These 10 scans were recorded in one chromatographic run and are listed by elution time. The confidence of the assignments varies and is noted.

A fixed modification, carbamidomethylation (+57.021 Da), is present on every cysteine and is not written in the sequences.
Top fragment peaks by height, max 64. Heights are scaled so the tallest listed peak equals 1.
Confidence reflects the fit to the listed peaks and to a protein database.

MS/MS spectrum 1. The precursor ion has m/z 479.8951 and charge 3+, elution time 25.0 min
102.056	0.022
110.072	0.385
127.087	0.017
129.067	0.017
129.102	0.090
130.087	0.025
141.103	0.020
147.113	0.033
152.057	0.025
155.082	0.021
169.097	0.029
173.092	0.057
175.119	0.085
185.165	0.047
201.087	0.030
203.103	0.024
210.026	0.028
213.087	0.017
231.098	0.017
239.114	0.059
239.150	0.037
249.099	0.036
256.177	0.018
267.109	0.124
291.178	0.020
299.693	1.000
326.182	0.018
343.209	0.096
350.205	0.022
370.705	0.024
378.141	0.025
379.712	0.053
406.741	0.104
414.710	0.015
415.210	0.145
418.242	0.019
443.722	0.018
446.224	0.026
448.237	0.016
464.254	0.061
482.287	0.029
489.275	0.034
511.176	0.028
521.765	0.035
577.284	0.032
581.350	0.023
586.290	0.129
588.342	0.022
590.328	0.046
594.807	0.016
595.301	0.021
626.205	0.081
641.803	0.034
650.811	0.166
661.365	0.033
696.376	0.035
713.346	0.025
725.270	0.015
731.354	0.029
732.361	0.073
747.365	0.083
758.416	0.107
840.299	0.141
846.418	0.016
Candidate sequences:
1) HEEDDVDVRPAR [0.99]
Modified residues: none; Precursor error: -0.7 ppm; Taxon: Homo sapiens; Precursor neutral mass: 1436.663 Da
Peak identities: 102.056 = immonium E, 110.072 = immonium H, 141.103 = int PA-CO, 169.097 = int PA, 175.119 = y(1), 239.114 = a(2), 249.099 = b(2)-H2O, 256.177 = int VR, 267.109 = b(2), 291.178 = y(5)-NH3++, 299.693 = y(5)++, 326.182 = y(3)-NH3, 343.209 = y(3), 378.141 = b(3)-H2O, 406.741 = y(7)++, 464.254 = y(8)++, 482.287 = y(4)-NH3, 511.176 = b(4), 521.765 = y(9)++, 577.284 = y(10)-H2O++, 581.350 = y(5)-NH3, 586.290 = y(10)++, 626.205 = b(5), 641.803 = y(11)-H2O++, 650.811 = y(11)++, 696.376 = y(6)-NH3, 725.270 = b(6), 840.299 = b(7)

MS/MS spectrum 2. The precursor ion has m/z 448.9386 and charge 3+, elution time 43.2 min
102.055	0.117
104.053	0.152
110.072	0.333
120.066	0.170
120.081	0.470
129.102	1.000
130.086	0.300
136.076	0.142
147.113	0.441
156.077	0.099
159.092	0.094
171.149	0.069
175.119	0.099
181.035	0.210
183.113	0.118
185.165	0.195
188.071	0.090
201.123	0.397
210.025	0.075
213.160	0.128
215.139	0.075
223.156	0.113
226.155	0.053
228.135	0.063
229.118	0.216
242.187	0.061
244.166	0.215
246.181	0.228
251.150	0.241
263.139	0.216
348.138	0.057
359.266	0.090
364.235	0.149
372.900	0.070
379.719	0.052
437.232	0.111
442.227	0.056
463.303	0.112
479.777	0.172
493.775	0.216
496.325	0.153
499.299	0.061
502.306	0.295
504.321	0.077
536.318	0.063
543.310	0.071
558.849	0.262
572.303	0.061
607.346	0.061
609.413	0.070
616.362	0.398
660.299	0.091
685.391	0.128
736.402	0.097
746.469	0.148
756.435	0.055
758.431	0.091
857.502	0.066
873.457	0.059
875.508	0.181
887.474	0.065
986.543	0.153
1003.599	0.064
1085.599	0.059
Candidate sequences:
1) IDIKEHLHIVK [0.99]
Modified residues: none; Precursor error: +1.1 ppm; Taxon: Homo sapiens; Precursor neutral mass: 1343.794 Da
Peak identities: 102.055 = immonium E, 110.072 = immonium H, 129.102 = y(1)-H2O, 130.086 = y(1)-NH3, 147.113 = y(1), 185.165 = int IV-CO, 201.123 = a(2), 213.160 = int IV, 223.156 = int HL-CO, 229.118 = b(2), 242.187 = int IK, 246.181 = y(2), 251.150 = int HL, 359.266 = y(3), 364.235 = int LHI, 372.900 = y(9)+++, 463.303 = int LHIV, 493.775 = b(8)++, 496.325 = y(4), 502.306 = y(8)++, 558.849 = y(9)++, 609.413 = y(5), 616.362 = y(10)++, 736.402 = b(6), 746.469 = y(6), 857.502 = y(7)-H2O, 875.508 = y(7), 986.543 = b(8), 1003.599 = y(8)

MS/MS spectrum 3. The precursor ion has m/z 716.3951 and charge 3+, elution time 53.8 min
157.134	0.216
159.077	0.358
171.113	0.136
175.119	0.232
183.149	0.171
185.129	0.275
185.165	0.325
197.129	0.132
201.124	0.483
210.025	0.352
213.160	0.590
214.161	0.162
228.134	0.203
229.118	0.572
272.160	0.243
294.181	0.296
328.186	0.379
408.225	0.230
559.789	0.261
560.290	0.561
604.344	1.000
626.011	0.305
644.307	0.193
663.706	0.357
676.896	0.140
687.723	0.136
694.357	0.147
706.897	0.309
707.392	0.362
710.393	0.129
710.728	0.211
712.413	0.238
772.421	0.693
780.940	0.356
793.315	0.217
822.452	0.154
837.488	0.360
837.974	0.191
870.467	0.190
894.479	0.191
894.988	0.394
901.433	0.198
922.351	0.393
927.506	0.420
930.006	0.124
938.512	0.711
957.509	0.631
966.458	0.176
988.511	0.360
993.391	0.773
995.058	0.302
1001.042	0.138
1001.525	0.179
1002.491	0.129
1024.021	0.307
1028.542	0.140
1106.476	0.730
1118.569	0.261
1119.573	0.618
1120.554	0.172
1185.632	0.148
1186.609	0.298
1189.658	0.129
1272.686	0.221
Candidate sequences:
1) SALSDLHAHKLRVDPVNFK [0.99]
Modified residues: none; Precursor error: -0.6 ppm; Taxon: Homo sapiens; Precursor neutral mass: 2146.163 Da
Peak identities: 159.077 = b(2), 272.160 = b(3), 294.181 = y(2), 408.225 = y(3), 604.344 = y(5), 626.011 = y(16)+++, 663.706 = y(17)+++, 676.896 = y(11)++, 710.393 = precursor-H2O+++, 710.728 = precursor-NH3+++, 712.413 = y(12)++, 772.421 = b(14)++, 780.940 = y(13)++, 837.488 = y(14)++, 894.988 = y(15)++, 927.506 = b(17)++, 930.006 = y(16)-NH3++, 938.512 = y(16)++, 957.509 = y(8)-NH3, 995.058 = y(17)++, 1001.042 = b(18)++

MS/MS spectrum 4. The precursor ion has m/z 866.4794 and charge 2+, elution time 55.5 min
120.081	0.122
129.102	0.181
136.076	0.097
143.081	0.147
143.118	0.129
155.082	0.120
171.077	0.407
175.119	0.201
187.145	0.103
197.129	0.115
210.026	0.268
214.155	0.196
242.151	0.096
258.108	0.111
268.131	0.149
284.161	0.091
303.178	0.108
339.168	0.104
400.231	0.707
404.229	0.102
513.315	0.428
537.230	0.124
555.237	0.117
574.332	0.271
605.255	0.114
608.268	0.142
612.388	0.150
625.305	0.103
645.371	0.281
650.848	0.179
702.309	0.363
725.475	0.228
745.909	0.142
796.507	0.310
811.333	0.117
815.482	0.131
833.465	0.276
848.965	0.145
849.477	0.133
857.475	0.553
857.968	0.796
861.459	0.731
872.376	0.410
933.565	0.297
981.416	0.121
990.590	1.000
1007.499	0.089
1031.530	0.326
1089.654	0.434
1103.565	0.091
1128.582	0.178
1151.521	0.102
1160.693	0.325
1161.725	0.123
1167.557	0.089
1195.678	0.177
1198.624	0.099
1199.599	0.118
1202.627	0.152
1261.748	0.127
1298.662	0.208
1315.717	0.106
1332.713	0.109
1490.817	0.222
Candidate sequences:
1) QINN(deam)TAVGHALVLPAGR [0.60]
2) QIN(deam)NTAVGHALVLPAGR [0.35]
The fragments leave the site open.
Taxon: Homo sapiens; Precursor neutral mass: 1730.944 Da
Peak identities, taking the likeliest candidate: 175.119 = y(1), 214.155 = a(2), 242.151 = b(2), 303.178 = y(3), 339.168 = b(3)-NH3, 400.231 = y(4), 513.315 = y(5), 555.237 = b(5)-NH3, 612.388 = y(6), 625.305 = b(6)-H2O, 725.475 = y(7), 745.909 = y(15)++, 796.507 = y(8), 857.475 = precursor-H2O++, 857.968 = precursor-NH3++, 933.565 = y(9), 990.590 = y(10), 1007.499 = b(10), 1089.654 = y(11), 1103.565 = b(11)-NH3, 1160.693 = y(12), 1202.627 = b(12)-NH3, 1261.748 = y(13), 1315.717 = b(13)-NH3, 1332.713 = b(13), 1490.817 = y(15)

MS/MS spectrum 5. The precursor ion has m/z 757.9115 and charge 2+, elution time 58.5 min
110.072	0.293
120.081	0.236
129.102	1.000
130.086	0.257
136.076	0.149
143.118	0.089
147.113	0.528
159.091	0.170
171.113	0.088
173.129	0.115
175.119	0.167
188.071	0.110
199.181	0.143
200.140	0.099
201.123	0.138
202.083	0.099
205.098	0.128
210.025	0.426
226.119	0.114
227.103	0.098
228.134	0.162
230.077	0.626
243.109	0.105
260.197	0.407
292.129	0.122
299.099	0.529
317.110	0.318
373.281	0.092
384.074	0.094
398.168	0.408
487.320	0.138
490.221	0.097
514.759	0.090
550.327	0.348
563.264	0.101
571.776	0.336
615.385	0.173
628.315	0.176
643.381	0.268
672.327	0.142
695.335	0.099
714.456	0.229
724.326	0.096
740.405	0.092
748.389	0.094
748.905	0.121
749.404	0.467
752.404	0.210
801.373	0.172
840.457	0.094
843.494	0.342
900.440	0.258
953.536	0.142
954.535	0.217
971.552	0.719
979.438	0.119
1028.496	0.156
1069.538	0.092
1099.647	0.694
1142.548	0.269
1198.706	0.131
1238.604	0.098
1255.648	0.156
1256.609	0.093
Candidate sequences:
1) NDSVKQEVQNLIK [0.99]
Modified residues: none; Precursor error: -1.0 ppm; Taxon: Homo sapiens; Precursor neutral mass: 1513.808 Da
Peak identities: 129.102 = y(1)-H2O, 130.086 = y(1)-NH3, 147.113 = y(1), 200.140 = int VQ-CO, 202.083 = a(2), 228.134 = int VQ, 230.077 = b(2), 243.109 = int QN, 260.197 = y(2), 299.099 = b(3)-H2O, 317.110 = b(3), 373.281 = y(3), 398.168 = b(4)-H2O, 487.320 = y(4), 514.759 = b(9)++, 550.327 = y(9)++, 563.264 = b(10)-NH3++, 571.776 = b(10)++, 615.385 = y(5), 628.315 = b(11)++, 643.381 = y(11)++, 672.327 = b(6), 714.456 = y(6), 748.905 = precursor-H2O++, 749.404 = precursor-NH3++, 801.373 = b(7), 843.494 = y(7), 900.440 = b(8), 953.536 = y(8)-H2O, 954.535 = y(8)-NH3, 971.552 = y(8), 1028.496 = b(9), 1099.647 = y(9), 1142.548 = b(10), 1198.706 = y(10), 1238.604 = b(11)-NH3, 1255.648 = b(11)

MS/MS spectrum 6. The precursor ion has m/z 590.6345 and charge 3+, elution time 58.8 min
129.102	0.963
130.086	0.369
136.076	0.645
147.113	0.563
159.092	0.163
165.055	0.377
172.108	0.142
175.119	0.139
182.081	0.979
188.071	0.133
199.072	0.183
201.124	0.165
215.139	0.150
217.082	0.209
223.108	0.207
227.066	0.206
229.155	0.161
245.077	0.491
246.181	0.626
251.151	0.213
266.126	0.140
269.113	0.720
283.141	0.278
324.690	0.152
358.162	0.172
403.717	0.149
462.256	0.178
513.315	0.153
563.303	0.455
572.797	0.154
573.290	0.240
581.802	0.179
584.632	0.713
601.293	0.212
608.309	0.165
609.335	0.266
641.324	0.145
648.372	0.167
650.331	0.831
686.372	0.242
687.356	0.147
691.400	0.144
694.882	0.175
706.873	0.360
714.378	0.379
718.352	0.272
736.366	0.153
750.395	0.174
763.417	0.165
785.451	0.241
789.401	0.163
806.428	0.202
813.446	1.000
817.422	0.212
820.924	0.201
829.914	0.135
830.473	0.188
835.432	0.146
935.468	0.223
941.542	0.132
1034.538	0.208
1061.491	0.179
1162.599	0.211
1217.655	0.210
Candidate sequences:
1) EDILHQVEN(deam)KTSEVK [0.99]
Modified residues: deamidation on N9; Precursor error: -1.5 ppm; Taxon: Homo sapiens; Precursor neutral mass: 1768.882 Da
Peak identities: 129.102 = y(1)-H2O, 130.086 = y(1)-NH3, 147.113 = y(1), 217.082 = a(2), 227.066 = b(2)-H2O, 229.155 = y(2)-NH3, 245.077 = b(2), 246.181 = y(2), 251.151 = int LH, 266.126 = int HQ, 358.162 = b(3), 403.717 = y(7)++, 462.256 = y(4), 563.303 = y(5), 572.797 = y(10)-H2O++, 573.290 = y(10)-NH3++, 581.802 = y(10)++, 584.632 = precursor-H2O+++, 608.309 = b(5), 641.324 = y(11)-H2O++, 650.331 = y(11)++, 691.400 = y(6), 706.873 = y(12)++, 718.352 = b(6)-H2O, 736.366 = b(6), 763.417 = y(13)++, 789.401 = y(7)-NH3, 806.428 = y(7), 817.422 = b(7)-H2O, 820.924 = y(14)++, 835.432 = b(7), 935.468 = y(8), 1034.538 = y(9), 1061.491 = b(9)-H2O, 1162.599 = y(10)

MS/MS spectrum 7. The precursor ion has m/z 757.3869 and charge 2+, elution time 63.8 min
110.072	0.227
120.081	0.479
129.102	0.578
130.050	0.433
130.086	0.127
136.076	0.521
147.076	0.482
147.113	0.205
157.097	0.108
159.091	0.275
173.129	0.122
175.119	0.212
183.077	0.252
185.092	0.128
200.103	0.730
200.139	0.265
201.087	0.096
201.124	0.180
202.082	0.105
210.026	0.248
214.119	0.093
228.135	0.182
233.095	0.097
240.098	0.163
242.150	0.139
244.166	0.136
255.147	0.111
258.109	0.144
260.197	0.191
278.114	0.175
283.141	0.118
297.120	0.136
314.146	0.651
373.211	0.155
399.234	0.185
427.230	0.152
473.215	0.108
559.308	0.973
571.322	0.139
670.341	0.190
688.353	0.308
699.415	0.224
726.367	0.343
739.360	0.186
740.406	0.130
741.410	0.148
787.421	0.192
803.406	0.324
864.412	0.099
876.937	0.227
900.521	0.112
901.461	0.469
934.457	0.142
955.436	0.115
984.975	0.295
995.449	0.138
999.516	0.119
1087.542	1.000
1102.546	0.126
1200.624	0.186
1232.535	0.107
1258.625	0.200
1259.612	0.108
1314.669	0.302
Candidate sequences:
1) AQNIWNVEPSDLK [0.99]
Modified residues: none; Precursor error: +1.3 ppm; Taxon: Homo sapiens; Precursor neutral mass: 1512.759 Da
Peak identities: 129.102 = y(1)-H2O, 130.086 = y(1)-NH3, 147.113 = y(1), 157.097 = int PS-CO, 159.091 = immonium W, 183.077 = b(2)-NH3, 185.092 = int PS, 200.103 = b(2), 200.139 = int NI-CO, 214.119 = int NV, 228.135 = int NI, 260.197 = y(2), 297.120 = b(3)-NH3, 314.146 = b(3), 399.234 = a(4), 427.230 = b(4), 559.308 = y(5), 670.341 = y(6)-H2O, 688.353 = y(6), 787.421 = y(7), 901.461 = y(8), 1087.542 = y(9), 1200.624 = y(10), 1314.669 = y(11)

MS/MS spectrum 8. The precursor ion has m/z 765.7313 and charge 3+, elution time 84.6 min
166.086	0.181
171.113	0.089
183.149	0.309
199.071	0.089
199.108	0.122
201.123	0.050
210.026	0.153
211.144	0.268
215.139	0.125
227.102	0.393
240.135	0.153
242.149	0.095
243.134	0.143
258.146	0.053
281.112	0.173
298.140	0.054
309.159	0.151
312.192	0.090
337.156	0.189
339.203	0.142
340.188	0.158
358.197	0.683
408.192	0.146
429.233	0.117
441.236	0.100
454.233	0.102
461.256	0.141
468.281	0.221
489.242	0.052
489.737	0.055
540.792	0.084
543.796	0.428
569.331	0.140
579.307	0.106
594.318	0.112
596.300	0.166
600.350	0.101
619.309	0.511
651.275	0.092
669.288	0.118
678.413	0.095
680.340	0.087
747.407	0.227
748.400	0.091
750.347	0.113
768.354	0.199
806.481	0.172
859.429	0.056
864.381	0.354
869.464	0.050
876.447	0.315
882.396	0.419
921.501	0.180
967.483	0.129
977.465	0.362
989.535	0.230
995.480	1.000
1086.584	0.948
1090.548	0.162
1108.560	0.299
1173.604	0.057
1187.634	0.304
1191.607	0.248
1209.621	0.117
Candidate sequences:
1) ESVTDHVNLITPLEKPLQN(deam)F [0.95]
Modified residues: deamidation on N19; Precursor error: -3.2 ppm; Taxon: Homo sapiens; Precursor neutral mass: 2294.172 Da
Peak identities: 166.086 = y(1), 171.113 = int TP-CO, 183.149 = int PL-CO, 199.071 = b(2)-H2O, 199.108 = int TP, 201.123 = int VT, 211.144 = int PL, 215.139 = int IT, 240.135 = int EK-H2O, 242.149 = int LQ, 243.134 = int LE, 258.146 = int EK, 281.112 = y(2), 298.140 = b(3)-H2O, 312.192 = int ITP, 339.203 = int PLQ, 340.188 = int PLE, 441.236 = int TPLE, 454.233 = int PLQN(deam), 468.281 = int PLEK, 489.242 = b(9)-H2O++, 543.796 = y(9)++, 594.318 = y(10)++, 596.300 = b(11)-H2O++, 619.309 = y(5), 651.275 = b(6)-H2O, 669.288 = b(6), 747.407 = y(6), 750.347 = b(7)-H2O, 768.354 = b(7), 859.429 = y(7)-NH3, 864.381 = b(8)-H2O, 876.447 = y(7), 882.396 = b(8), 967.483 = a(9), 977.465 = b(9)-H2O, 989.535 = y(8), 995.480 = b(9), 1086.584 = y(9), 1090.548 = b(10)-H2O, 1108.560 = b(10), 1187.634 = y(10), 1191.607 = b(11)-H2O, 1209.621 = b(11)

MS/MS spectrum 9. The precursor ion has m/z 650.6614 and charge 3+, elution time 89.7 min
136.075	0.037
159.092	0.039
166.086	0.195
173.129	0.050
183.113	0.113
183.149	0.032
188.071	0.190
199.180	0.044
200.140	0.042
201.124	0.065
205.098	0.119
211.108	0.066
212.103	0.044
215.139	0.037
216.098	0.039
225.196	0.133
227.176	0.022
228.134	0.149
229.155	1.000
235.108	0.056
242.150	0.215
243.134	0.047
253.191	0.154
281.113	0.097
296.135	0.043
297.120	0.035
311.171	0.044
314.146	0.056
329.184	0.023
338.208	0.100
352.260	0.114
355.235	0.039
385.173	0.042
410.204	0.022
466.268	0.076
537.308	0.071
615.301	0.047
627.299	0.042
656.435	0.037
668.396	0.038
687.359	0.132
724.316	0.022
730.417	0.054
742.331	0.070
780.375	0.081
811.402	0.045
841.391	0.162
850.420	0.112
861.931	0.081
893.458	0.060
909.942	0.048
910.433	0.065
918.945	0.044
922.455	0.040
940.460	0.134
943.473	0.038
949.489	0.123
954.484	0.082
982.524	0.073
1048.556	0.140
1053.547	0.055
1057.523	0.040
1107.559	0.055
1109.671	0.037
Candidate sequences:
1) LNTAEDAKDVIKEIEDF [0.99]
Modified residues: none; Precursor error: -0.3 ppm; Taxon: Homo sapiens; Precursor neutral mass: 1948.962 Da
Peak identities: 166.086 = y(1), 200.140 = a(2), 211.108 = b(2)-NH3, 228.134 = b(2), 281.113 = y(2), 311.171 = b(3)-H2O, 329.184 = b(3), 780.375 = y(6), 811.402 = y(14)++, 861.931 = y(15)++, 893.458 = y(7), 909.942 = y(16)-H2O++, 910.433 = y(16)-NH3++, 918.945 = y(16)++, 1057.523 = b(10), 1107.559 = y(9)

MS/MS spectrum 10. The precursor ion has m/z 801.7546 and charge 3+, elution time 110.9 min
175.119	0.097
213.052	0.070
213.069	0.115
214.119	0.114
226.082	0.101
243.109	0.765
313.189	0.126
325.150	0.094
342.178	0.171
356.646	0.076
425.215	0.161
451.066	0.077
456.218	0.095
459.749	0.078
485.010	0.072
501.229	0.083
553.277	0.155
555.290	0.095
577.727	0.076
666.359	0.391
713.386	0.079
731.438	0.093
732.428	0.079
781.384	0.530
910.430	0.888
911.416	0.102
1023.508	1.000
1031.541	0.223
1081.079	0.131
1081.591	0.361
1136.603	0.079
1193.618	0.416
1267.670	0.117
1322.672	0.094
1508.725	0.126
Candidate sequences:
1) NQVNVVLKDAEGILEDLQSYR [0.99]
Modified residues: none; Precursor error: -0.9 ppm; Taxon: Homo sapiens; Precursor neutral mass: 2402.242 Da
Peak identities: 175.119 = y(1), 214.119 = int VN, 226.082 = b(2)-NH3, 243.109 = b(2), 313.189 = int VNV, 325.150 = b(3)-NH3, 342.178 = b(3), 425.215 = y(3), 456.218 = b(4), 553.277 = y(4), 555.290 = b(5), 666.359 = y(5), 781.384 = y(6), 910.430 = y(7), 1023.508 = y(8), 1031.541 = y(18)++, 1081.079 = y(19)++, 1081.591 = b(10), 1136.603 = y(9), 1193.618 = y(10), 1267.670 = b(12), 1322.672 = y(11), 1508.725 = y(13)

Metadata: Derived from Homo sapiens. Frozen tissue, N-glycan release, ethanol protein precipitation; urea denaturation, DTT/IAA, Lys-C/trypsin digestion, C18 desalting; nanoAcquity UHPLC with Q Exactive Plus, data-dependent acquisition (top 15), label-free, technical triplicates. Sample details: material: lung tissue; clinical group: lung adenocarcinoma tumor; method: nanoLC-MS/MS, Q Exactive Plus, data-dependent, label-free. Tandem mass spectra were obtained by HCD.